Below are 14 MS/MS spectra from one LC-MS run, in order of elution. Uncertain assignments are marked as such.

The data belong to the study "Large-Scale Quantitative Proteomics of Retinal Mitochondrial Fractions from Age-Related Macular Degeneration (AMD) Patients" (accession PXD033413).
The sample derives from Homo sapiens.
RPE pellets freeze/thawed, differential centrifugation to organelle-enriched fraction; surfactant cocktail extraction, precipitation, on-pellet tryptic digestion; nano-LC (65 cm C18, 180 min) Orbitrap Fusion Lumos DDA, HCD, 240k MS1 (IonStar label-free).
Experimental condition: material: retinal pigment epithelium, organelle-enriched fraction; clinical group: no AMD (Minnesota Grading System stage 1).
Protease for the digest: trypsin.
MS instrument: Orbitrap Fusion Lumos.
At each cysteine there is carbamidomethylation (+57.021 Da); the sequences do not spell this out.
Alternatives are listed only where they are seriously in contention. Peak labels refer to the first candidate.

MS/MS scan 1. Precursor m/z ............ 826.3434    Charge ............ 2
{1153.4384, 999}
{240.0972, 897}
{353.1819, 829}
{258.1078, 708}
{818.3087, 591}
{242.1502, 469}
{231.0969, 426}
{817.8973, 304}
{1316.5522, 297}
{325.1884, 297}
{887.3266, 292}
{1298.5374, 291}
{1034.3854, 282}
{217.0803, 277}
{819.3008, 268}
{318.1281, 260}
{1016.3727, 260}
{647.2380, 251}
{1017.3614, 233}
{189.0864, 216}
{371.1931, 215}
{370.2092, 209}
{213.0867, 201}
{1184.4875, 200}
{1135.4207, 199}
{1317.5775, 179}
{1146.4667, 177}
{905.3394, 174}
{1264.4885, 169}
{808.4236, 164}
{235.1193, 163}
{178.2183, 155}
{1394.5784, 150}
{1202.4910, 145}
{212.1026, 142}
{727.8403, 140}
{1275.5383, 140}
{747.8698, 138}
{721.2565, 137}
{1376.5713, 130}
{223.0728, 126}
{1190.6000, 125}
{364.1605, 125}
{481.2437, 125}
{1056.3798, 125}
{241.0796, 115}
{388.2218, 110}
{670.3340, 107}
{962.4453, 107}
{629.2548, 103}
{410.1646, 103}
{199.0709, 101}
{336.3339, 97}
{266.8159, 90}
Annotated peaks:
  1153.4384 y_11
  240.0972 b_2-H2O
  353.1819 b_3-H2O
  258.1078 b_2
  242.1502 int QL
  231.0969 y_2-H2O
  1316.5522 b_12
  1298.5374 b_12-H2O
  217.0803 int SE
  318.1281 y_3-H2O
  647.2380 int PHEN(-nh3)GE
  189.0864 int SE-CO
  371.1931 b_3
  370.2092 int QLQ
  1184.4875 b_11-H2O
  1135.4207 y_11-H2O
  1264.4885 y_12-NH3
  235.1193 int PH
  1394.5784 y_13
  1202.4910 b_11
  1376.5713 y_13-H2O
  364.1605 int PHE
  481.2437 b_4-H2O
  1056.3798 y_10
  241.0796 b_2-NH3
  199.0709 int SE-H2O
Proposed sequence: EQLQPHEN(-nh3)GEGNSET, 0.35
Measured neutral mass: 1650.672 Da

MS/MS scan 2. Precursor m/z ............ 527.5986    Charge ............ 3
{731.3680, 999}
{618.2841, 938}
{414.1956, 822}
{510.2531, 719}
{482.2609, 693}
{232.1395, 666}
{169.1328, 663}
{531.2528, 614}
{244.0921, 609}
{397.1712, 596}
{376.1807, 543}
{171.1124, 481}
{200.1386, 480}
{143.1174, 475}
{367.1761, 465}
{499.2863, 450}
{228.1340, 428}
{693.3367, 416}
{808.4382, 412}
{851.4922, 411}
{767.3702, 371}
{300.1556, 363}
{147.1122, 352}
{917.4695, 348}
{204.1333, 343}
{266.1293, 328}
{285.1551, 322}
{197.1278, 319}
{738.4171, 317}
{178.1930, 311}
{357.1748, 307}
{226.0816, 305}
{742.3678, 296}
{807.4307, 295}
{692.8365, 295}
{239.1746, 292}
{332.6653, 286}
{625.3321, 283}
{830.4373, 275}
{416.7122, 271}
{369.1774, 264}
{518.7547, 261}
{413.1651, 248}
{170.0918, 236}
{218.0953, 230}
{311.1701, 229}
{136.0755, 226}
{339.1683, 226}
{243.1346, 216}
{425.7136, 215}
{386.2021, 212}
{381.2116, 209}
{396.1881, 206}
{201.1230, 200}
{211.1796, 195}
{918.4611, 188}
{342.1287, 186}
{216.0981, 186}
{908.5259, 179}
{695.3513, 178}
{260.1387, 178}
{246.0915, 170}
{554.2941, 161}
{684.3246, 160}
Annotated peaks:
  731.3680 y_7
  618.2841 y_6
  482.2609 b_9++
  232.1395 y_2
  169.1328 a_2
  531.2528 y_5
  376.1807 b_7++
  367.1761 b_7-H2O++
  693.3367 y_13++ 13C
  917.4695 y_9
  266.1293 y_5++
  197.1278 b_2
  742.3678 y_14++
  692.8365 y_13++
  332.6653 b_6++
  830.4373 y_8
  416.7122 b_8-H2O++
  425.7136 b_8++
  684.3246 y_13-NH3++
Proposed sequence: PVCGLHSVISPSDGR, 0.99
Explained intensity: 38%
Measured neutral mass: 1579.774 Da

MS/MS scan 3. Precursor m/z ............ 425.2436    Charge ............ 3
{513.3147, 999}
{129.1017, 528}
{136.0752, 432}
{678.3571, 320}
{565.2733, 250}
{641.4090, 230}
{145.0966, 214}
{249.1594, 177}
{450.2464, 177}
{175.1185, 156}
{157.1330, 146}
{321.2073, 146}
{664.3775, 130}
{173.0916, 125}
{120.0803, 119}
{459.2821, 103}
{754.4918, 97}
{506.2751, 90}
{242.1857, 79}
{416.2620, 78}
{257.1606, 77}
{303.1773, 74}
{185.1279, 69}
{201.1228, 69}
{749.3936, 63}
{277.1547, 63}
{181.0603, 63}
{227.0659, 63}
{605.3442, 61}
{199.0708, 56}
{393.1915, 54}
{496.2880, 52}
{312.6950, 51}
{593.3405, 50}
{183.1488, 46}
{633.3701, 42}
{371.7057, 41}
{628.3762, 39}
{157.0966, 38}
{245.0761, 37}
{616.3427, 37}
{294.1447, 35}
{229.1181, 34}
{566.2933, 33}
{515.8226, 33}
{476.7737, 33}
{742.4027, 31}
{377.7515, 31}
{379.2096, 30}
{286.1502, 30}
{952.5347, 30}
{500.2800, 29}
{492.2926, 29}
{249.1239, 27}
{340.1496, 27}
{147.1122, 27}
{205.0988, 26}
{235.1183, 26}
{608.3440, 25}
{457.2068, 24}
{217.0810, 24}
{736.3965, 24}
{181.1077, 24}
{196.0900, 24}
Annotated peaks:
  175.1185 y_1
  157.1330 a_2
  506.2751 y_4
  303.1773 y_5++
  185.1279 b_2
  605.3442 y_5
  393.1915 y_3
  371.7057 y_6++
  476.7737 y_8++
  742.4027 y_6
  952.5347 y_8
Proposed sequence: LAHPLHVISMR, 0.90
Explained intensity: 12%
Measured neutral mass: 1272.709 Da
Specificity: one end was not made by the enzyme

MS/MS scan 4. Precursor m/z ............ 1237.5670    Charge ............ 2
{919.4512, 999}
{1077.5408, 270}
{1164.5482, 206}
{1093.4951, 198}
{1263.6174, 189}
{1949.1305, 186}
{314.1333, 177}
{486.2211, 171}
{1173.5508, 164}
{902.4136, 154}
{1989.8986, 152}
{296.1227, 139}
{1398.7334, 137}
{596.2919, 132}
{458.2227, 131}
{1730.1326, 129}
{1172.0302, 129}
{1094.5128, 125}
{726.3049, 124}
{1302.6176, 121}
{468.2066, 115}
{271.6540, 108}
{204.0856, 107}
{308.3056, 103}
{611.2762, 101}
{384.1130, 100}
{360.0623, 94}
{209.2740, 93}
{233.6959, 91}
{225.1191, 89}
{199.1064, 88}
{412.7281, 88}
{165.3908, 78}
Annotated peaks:
  919.4512 y_8
  1164.5482 y_11
  1093.4951 y_10
  1263.6174 y_12
  314.1333 b_3
  486.2211 b_5
  902.4136 y_8-NH3
  296.1227 b_3-H2O
  596.2919 y_5
  458.2227 a_5
  468.2066 b_5-H2O
  611.2762 int PGEQAQ
  199.1064 b_2
Proposed sequence: PTDTAPGEQAQDVASSPPESSFQK, 0.90
Explained intensity: 53%
Measured neutral mass: 2473.119 Da
Specificity: one end was not made by the enzyme

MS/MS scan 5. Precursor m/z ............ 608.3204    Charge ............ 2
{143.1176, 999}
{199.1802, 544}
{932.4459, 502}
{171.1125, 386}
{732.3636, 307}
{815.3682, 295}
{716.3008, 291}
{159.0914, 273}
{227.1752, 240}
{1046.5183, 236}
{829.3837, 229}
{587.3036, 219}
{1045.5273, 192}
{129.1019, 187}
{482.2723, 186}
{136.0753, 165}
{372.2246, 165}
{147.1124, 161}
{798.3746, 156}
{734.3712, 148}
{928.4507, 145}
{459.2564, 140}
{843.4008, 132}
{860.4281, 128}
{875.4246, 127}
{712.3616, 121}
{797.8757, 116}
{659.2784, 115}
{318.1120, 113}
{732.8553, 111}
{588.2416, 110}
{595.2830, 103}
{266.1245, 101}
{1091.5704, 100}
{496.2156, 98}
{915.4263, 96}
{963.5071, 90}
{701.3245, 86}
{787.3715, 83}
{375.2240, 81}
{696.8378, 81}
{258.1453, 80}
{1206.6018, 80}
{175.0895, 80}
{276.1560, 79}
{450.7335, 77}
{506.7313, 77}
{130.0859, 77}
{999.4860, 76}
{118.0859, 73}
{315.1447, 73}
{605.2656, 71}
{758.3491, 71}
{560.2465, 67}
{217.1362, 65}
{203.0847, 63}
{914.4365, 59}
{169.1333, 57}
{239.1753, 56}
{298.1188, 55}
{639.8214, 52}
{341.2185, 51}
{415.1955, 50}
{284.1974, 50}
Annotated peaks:
  143.1176 a_2
  932.4459 y_8
  171.1125 b_2
  1045.5273 y_9
  482.2723 y_4
  136.0753 immonium Y
  734.3712 b_7
  875.4246 y_7
  712.3616 y_6
  496.2156 int TEHQ
  915.4263 y_8-NH3
  999.4860 b_9
  118.0859 y_1
  914.4365 y_8-H2O
  341.2185 b_4
  284.1974 b_3
Proposed sequence: GILGYTEHQVV, 0.99
Explained intensity: 34%
Measured neutral mass: 1214.626 Da
Specificity: one end was not made by the enzyme

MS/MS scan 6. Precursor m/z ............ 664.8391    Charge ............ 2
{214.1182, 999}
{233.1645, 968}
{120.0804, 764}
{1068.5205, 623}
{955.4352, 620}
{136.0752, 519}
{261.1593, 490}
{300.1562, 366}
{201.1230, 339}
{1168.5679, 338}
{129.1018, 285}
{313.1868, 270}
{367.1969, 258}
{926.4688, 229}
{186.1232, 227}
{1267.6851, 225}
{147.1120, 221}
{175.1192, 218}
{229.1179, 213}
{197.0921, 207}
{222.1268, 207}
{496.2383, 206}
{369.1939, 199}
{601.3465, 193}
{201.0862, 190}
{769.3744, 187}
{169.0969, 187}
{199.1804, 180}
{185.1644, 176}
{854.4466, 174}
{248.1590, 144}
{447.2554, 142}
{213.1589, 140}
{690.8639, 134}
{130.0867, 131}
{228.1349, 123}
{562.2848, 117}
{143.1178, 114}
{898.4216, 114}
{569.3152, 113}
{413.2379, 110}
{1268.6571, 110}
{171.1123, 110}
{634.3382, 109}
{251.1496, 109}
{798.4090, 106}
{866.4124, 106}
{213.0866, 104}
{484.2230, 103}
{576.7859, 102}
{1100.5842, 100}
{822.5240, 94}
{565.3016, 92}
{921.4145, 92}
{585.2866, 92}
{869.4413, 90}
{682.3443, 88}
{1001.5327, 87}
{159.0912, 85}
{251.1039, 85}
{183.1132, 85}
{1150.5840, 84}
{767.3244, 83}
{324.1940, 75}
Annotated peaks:
  233.1645 a_2
  120.0804 immonium F
  1068.5205 y_10
  955.4352 y_9
  136.0752 immonium Y
  261.1593 b_2
  300.1562 int LGE
  129.1018 y_1-H2O
  367.1969 y_3
  186.1232 y_2-H2O
  147.1120 y_1
  496.2383 y_4
  769.3744 y_7
  130.0867 y_1-NH3
  898.4216 y_8
  413.2379 int LLGE
  682.3443 y_6
Proposed sequence: FLLGESSVEYGK, 0.99
Explained intensity: 45%
Measured neutral mass: 1327.664 Da
Specificity: one end was not made by the enzyme

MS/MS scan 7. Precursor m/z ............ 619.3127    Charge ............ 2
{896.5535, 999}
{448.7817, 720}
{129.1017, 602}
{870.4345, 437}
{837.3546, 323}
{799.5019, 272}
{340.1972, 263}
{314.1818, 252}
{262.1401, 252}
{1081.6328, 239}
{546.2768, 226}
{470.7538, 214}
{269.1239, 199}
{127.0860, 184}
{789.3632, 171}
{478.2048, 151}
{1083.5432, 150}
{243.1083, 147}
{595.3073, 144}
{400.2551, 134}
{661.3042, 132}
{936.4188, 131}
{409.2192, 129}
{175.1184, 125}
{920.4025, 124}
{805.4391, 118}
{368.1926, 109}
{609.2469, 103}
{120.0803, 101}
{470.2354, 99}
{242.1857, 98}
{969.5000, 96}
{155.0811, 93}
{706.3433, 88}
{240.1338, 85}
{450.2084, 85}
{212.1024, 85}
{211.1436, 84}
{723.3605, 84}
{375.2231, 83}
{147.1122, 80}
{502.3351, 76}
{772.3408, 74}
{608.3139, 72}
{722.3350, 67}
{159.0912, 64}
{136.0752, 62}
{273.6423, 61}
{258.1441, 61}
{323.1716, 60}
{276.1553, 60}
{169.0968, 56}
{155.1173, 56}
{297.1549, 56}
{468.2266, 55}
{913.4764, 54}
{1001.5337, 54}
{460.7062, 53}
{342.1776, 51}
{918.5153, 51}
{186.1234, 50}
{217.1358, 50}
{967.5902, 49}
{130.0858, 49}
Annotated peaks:
  870.4345 y_7
  340.1972 a_4
  262.1401 y_2
  269.1239 b_3
  127.0860 a_2
  1083.5432 y_9
  595.3073 y_5
  368.1926 b_4
  120.0803 immonium F
  969.5000 y_8
  155.0811 b_2
  706.3433 y_6-NH3
  723.3605 y_6
  375.2231 y_3
  136.0752 immonium Y
Proposed sequence: GPNVFQGYLKD, 0.99
Explained intensity: 25%
Measured neutral mass: 1236.611 Da
Specificity: one end was not made by the enzyme

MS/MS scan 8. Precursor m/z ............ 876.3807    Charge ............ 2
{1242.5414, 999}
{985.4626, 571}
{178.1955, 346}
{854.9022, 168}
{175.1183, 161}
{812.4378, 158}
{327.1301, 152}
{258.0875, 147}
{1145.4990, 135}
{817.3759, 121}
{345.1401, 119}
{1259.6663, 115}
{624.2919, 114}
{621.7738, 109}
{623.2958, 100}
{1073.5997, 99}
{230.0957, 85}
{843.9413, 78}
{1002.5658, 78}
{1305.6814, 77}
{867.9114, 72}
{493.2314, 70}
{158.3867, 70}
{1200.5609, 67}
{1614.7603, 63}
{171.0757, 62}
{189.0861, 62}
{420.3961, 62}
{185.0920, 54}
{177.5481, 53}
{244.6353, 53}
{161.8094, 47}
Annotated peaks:
  1242.5414 y_11
  985.4626 y_9
  175.1183 y_1
  258.0875 int PC
  1145.4990 y_10
  817.3759 y_7
  345.1401 b_4-H2O
  621.7738 y_11++
  623.2958 y_5
  230.0957 int PC-CO
  493.2314 y_9++
  171.0757 b_2-H2O
  189.0861 b_2
Proposed sequence: STSSFPCPAGHFN(-nh3)GFR, 0.35
Measured neutral mass: 1750.747 Da

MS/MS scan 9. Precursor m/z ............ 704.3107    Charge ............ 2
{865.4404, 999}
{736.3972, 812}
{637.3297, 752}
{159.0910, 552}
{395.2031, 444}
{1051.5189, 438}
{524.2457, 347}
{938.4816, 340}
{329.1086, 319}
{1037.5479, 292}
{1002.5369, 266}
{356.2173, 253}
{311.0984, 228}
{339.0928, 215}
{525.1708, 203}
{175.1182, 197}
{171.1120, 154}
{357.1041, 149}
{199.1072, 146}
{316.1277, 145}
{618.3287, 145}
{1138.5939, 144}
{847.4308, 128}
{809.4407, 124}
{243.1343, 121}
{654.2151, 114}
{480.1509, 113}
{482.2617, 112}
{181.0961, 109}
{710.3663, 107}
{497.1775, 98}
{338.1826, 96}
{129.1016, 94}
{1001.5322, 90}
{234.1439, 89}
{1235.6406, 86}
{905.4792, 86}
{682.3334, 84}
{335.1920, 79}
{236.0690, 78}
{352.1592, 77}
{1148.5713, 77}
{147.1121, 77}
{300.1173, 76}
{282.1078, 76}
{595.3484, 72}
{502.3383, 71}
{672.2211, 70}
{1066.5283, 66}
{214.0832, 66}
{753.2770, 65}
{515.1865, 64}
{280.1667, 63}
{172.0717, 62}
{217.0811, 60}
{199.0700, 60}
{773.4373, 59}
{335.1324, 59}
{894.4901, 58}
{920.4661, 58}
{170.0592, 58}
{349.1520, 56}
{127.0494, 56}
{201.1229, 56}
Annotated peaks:
  865.4404 y_7
  736.3972 y_6
  637.3297 y_5
  159.0910 immonium W
  395.2031 y_3
  1051.5189 y_8
  524.2457 y_4
  329.1086 a_4
  339.0928 b_4-H2O
  525.1708 b_5-H2O
  175.1182 y_1
  357.1041 b_4
  316.1277 int WE
  847.4308 y_7-H2O
  243.1343 int IE
  654.2151 b_6-H2O
  338.1826 y_2
  672.2211 b_6
  753.2770 b_7-H2O
Proposed sequence: D(-h2o)DGSWEVIEGYR, 0.40; else DD(-h2o)GSWEVIEGYR, 0.40; else DDGS(-h2o)WEVIEGYR, 0.10
The site of the modification is ambiguous.
Measured neutral mass: 1406.607 Da

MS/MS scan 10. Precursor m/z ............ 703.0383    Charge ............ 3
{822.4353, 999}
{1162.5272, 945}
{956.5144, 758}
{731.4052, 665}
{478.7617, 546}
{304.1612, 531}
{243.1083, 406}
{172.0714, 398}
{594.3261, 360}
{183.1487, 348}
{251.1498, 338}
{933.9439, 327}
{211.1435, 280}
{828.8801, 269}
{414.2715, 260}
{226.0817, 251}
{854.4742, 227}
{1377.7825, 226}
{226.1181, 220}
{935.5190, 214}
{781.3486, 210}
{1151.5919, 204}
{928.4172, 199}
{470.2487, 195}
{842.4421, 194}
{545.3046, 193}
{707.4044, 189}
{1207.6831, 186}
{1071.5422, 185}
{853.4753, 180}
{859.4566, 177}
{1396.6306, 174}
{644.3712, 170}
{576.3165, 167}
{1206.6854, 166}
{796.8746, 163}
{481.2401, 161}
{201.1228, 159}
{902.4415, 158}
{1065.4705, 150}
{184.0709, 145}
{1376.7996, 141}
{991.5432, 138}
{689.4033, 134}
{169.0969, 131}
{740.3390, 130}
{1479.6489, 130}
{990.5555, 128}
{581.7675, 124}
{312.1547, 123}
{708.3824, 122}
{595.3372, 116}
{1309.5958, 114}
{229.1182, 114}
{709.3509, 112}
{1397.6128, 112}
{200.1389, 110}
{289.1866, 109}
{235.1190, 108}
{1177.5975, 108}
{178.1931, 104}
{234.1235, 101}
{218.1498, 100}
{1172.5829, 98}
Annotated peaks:
  822.4353 b_7
  956.5144 y_9
  731.4052 y_7
  478.7617 y_9++
  594.3261 b_5
  251.1498 b_2
  226.1181 int PQ
  935.5190 b_8
  1151.5919 b_10
  470.2487 y_9-NH3++
  842.4421 y_8-NH3
  545.3046 y_5
  707.4044 b_6
  1071.5422 y_10
  859.4566 y_8
  644.3712 y_6
  576.3165 b_5-H2O
  481.2401 b_4
  201.1228 y_2-NH3
  689.4033 b_6-H2O
  229.1182 int LD
  200.1389 y_2-H2O
  289.1866 y_3
  218.1498 y_2
  1172.5829 y_11
Proposed sequence: LHT(fo)TLLDITDPQSVQQAAK, 0.45; else LHTT(fo)LLDITDPQSVQQAAK, 0.45
The site of the modification is ambiguous.
Measured neutral mass: 2106.093 Da

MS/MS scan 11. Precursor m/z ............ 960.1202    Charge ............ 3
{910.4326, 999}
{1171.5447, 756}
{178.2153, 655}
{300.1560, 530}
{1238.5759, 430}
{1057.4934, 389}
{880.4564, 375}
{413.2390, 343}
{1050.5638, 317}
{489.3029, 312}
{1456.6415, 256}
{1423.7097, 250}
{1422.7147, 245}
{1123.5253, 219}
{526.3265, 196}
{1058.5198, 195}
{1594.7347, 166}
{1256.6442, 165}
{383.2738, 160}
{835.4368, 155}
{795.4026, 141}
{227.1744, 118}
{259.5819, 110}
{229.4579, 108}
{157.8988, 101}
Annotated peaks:
  910.4326 b_8
  1171.5447 b_10
  300.1560 int DAL
  1238.5759 y_11
  1057.4934 b_9
  489.3029 y_4
  1456.6415 b_13
  1423.7097 y_13 13C
  1422.7147 y_13
  1123.5253 y_10
  1594.7347 y_15
  383.2738 b_3
  835.4368 y_7
  795.4026 b_7
  227.1744 int LL
Proposed sequence: RLLED(-h2o)GEDFNLGDALDSSNSMQTIQK, 0.25; else RLLE(-h2o)DGEDFNLGDALDSSNSMQTIQK, 0.05; else RLLEDGE(-h2o)DFNLGDALDSSNSMQTIQK, 0.05
The site of the modification is ambiguous.
Measured neutral mass: 2877.339 Da

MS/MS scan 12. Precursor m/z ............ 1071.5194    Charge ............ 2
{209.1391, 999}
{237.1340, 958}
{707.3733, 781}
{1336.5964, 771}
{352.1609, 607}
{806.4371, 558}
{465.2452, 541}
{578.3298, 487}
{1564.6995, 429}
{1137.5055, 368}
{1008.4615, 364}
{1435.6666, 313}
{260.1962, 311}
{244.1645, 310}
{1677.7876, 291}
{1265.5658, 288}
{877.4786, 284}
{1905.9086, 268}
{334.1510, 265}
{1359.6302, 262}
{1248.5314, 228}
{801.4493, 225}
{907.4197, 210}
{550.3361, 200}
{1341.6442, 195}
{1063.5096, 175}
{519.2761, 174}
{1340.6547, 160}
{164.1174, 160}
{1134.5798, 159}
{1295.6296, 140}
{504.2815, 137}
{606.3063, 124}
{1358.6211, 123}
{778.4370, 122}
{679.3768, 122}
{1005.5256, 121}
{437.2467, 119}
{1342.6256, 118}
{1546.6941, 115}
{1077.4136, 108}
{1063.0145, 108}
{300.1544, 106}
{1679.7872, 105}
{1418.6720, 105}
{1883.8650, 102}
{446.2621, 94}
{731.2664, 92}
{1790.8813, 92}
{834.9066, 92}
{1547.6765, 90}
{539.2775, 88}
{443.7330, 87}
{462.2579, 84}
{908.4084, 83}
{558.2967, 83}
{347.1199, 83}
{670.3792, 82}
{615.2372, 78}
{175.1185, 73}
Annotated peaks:
  209.1391 a_2
  237.1340 b_2
  707.3733 b_6
  1336.5964 y_13
  352.1609 b_3
  806.4371 b_7
  465.2452 b_4
  578.3298 b_5
  1564.6995 y_15
  1137.5055 y_11
  1008.4615 y_10
  1435.6666 y_14
  260.1962 y_2
  1677.7876 y_16
  1265.5658 y_12
  877.4786 b_8
  1905.9086 y_18
  334.1510 b_3-H2O
  1248.5314 y_12-NH3
  907.4197 y_9
  550.3361 a_5
  1063.5096 precursor-NH3++ 13C
  519.2761 y_5
  1134.5798 b_10
  606.3063 y_6
  679.3768 a_6
  1005.5256 b_9
  437.2467 a_4
  1546.6941 y_15-H2O
  1063.0145 precursor-NH3++
  300.1544 int EVA
  1790.8813 y_17
  1547.6765 y_15-NH3
  462.2579 y_4
  347.1199 int SGSD
Proposed sequence: HVDLLEVAQETD(-h2o)GFSGSDLK, 0.80
Measured neutral mass: 2141.024 Da

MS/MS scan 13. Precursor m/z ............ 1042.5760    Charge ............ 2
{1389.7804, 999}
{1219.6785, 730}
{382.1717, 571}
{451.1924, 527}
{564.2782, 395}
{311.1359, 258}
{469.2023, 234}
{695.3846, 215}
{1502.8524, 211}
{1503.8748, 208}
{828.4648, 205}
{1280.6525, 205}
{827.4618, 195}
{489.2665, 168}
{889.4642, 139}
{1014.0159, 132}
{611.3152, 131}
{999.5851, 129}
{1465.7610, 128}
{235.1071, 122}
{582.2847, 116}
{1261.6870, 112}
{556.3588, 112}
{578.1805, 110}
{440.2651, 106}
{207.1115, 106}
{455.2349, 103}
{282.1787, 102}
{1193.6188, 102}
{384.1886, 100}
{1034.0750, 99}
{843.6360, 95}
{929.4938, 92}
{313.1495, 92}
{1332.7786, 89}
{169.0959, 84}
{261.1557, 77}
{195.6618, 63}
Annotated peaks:
  1389.7804 y_13
  1219.6785 y_11
  382.1717 b_4
  451.1924 b_5-H2O
  564.2782 b_6-H2O
  311.1359 b_3
  469.2023 b_5
  695.3846 b_7
  1502.8524 y_14
  999.5851 y_9
  582.2847 b_6
  556.3588 y_5
  1034.0750 precursor-NH3++
  1332.7786 y_12
  169.0959 a_2
Proposed sequence: VN(-nh3)NASLIGLGYTQTLRPGVK, 0.20; else VNN(-nh3)ASLIGLGYTQTLRPGVK, 0.20
The site of the modification is ambiguous.
Measured neutral mass: 2083.137 Da

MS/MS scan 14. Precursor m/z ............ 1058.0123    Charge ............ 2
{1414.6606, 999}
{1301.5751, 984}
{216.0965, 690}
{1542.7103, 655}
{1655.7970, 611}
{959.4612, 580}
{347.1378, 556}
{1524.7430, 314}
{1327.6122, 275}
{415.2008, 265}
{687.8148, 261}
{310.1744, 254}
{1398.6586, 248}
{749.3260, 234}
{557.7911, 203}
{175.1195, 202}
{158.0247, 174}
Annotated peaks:
  1414.6606 y_13
  1301.5751 y_12
  216.0965 b_2
  1542.7103 y_14
  1655.7970 b_15
  959.4612 y_8
  347.1378 b_3
  749.3260 y_6
  175.1195 y_1
Proposed sequence: TNMLLQLD(-h2o)GSTPICEDIGR, 0.55; else TNMLLQLDGST(-h2o)PICEDIGR, 0.20; else TNMLLQLDGS(-h2o)TPICEDIGR, 0.15
The site of the modification is ambiguous.
Measured neutral mass: 2114.010 Da